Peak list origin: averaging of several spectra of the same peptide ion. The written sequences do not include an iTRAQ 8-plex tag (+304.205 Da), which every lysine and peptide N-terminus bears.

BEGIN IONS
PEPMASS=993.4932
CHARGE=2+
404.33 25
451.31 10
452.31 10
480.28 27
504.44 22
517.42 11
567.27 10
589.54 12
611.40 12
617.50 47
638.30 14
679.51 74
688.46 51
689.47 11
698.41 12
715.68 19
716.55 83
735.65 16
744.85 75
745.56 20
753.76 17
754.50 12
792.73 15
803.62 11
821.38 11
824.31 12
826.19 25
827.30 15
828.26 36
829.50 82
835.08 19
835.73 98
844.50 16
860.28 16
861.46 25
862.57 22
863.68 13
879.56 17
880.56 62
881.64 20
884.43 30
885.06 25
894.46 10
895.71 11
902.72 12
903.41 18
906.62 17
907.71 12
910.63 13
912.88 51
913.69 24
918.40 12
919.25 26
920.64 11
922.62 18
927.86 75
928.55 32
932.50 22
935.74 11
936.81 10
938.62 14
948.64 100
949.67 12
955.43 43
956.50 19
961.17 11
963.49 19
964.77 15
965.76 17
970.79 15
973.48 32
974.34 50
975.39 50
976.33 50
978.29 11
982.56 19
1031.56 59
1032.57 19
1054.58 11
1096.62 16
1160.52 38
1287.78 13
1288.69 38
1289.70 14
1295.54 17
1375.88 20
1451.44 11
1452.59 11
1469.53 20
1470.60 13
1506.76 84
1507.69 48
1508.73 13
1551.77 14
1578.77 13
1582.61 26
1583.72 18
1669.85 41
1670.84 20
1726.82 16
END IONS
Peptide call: VIGDNEVEQSMYGQL [very high, 99%]
Chemical formula: C78[13C]7H136N21[15N]O30S; Monoisotopic mass: 1984.9719 Da; Backbone bonds with an ion: 11 of 14; Order not shown by the fragments: G3-D4, N5-E6, Q14-L15
Explained peaks: 404.33 (b1+) | 480.28 (y4+) | 517.42 (b2+) | 611.40 (y5+) | 689.47 (b4+) | 698.41 (y6+) | 932.50 (b6+) | 955.43 (y8+) | 956.50 (y8+ isotope) | 1031.56 (b7+) | 1032.57 (b7+ isotope) | 1054.58 (y9+) | 1160.52 (b8+) | 1288.69 (b9+) | 1289.70 (b9+ isotope) | 1469.53 (y13+) | 1470.60 (y13+ isotope) | 1506.76 (b11+) | 1507.69 (b11+ isotope) | 1582.61 (y14+) | 1583.72 (y14+ isotope) | 1669.85 (b12+) | 1670.84 (b12+ isotope) | 1726.82 (b13+)

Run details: Sampled organism(s): Arabidopsis thaliana. Fragmented by CID. MS2 resolution: low (0.5 m/z tolerance).